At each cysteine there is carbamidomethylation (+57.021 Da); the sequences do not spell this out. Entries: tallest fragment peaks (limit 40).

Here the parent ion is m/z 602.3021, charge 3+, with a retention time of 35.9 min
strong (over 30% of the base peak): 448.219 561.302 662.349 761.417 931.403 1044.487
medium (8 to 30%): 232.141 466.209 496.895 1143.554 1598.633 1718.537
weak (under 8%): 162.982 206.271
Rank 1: DSN[Deamidated]GKEIDAIVTLTDGR (confidence 80%)
Fragment ions: 232.141: y2 | 448.219: y4 | 561.302: y5 | 662.349: y6 | 761.417: y7 | 931.403: b9 | 466.209: b9++ | 1044.487: b10 | 1143.554: b11

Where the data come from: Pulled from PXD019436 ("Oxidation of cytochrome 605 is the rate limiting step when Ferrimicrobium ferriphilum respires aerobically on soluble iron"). The specimen is from Ferrimicrobium acidiphilum DSM 19497. Sample conditions: strain: DSM 19497; material: cells. Proteolytic enzyme: trypsin. Tandem mass spectra were obtained on Orbitrap Fusion by means of HCD fragmentation.